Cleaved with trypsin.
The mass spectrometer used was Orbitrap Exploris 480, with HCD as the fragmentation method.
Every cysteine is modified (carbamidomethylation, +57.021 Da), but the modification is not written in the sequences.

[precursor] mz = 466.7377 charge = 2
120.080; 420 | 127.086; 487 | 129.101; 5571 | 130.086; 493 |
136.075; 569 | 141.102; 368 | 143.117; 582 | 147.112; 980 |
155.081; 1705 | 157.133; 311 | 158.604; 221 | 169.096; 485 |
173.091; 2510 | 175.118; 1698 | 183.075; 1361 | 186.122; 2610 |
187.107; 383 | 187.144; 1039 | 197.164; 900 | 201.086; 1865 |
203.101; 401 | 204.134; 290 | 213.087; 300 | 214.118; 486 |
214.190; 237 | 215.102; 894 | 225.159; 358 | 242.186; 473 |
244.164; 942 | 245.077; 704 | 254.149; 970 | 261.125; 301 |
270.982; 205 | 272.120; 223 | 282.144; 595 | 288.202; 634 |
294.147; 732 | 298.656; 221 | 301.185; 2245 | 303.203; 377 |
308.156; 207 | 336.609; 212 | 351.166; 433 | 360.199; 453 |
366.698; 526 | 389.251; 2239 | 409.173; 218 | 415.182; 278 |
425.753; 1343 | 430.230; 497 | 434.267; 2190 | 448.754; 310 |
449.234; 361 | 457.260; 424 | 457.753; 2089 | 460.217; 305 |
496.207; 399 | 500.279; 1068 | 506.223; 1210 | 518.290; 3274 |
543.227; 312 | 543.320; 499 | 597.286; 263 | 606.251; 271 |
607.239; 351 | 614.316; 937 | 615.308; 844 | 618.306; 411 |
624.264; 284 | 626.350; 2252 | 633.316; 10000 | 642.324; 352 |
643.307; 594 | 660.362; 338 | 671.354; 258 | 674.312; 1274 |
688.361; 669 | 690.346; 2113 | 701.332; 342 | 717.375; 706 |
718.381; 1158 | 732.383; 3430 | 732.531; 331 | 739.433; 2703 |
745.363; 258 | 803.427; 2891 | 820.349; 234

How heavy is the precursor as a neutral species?
931.461 Da = 2 × (m/z − 1.00728).

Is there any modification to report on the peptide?
No, none.

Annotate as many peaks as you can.
175.118 -> y1, 288.202 -> y2, 389.251 -> y3, 518.290 -> y4, 633.316 -> y5, 732.383 -> y6, 366.698 -> y6^2, 803.427 -> y7, 201.086 -> b2, 415.182 -> b4, 500.279 -> y4-H2O, 615.308 -> y5-H2O, 308.156 -> y5-H2O^2, 183.075 -> b2-H2O, 282.144 -> b3-H2O, 173.091 -> a2

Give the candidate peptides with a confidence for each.
EAVDETLR
Conf.: confident

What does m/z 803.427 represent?
Assignment for m/z 803.427: y7, i.e. the last 7 residues (AVDETLR), charge 1+.